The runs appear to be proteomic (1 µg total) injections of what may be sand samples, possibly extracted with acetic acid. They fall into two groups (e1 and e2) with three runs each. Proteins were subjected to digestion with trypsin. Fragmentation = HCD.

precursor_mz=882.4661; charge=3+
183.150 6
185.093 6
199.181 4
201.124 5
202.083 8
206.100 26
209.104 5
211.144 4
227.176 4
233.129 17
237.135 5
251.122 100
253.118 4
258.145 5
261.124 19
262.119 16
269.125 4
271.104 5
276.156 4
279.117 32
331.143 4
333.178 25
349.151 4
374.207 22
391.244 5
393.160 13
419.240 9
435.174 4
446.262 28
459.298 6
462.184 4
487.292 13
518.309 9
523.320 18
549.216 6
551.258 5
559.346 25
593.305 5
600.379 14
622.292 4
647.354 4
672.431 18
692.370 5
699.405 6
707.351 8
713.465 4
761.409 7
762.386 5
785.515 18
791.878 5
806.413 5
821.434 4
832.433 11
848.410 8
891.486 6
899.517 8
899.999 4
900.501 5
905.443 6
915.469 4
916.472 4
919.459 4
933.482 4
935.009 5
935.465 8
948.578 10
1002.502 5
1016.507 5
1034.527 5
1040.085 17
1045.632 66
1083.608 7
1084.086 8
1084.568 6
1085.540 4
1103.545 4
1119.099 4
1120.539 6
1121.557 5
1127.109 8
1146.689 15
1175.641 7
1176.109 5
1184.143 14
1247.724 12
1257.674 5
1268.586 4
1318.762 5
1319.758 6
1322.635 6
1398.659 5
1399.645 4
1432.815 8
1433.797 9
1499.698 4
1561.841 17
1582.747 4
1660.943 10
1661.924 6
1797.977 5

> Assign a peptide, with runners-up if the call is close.
MFNSSPIAHVENATTPYLLLIGEK
Assignment confidence: confident, 99%

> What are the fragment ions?
183.150: int. PI-CO, 185.093: int. SP, 199.181: int. LL-CO, 202.083: int. NS, 209.104: int. AH, 211.144: int. PI, 227.176: int. LL, 233.129: int. PY-CO, 237.135: int. HV, 251.122: a2, 258.145: y2-H2O, 261.124: int. PY, 262.119: int. FN, 276.156: y2, 279.117: b2, 331.143: int. FNS-H2O, 333.178: y3, 349.151: int. FNS, 374.207: int. PYL, 393.160: b3, 419.240: int. PIAH, 446.262: y4, 462.184: b4-H2O, 487.292: int. PYLL, 518.309: int. PIAHV, 523.320: y9^2+, 549.216: b5-H2O, 559.346: y5, 600.379: int. PYLLL, 647.354: int. PIAHVE, 672.431: y6, 713.465: int. PYLLLI, 785.515: y7, 791.878: b15-H2O^2+, 848.410: b8, 935.009: y17^2+, 948.578: y8, 1040.085: y19^2+, 1045.632: y9, 1083.608: y20^2+, 1127.109: y21^2+, 1146.689: y10, 1184.143: y22^2+, 1247.724: y11, 1257.674: y23^2+, 1318.762: y12, 1319.758: y12 M+1, 1398.659: b13, 1432.815: y13, 1499.698: b14, 1561.841: y14, 1582.747: b15-H2O, 1797.977: y16

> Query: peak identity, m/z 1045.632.
Peak m/z 1045.632 -> y9: the last 9 residues (PYLLLIGEK), charge 1+.

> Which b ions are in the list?
b2, b3, b8, b13 and b14.

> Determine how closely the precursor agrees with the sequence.
The m/z should be 882.4596 in theory, so the error is +7.3 ppm.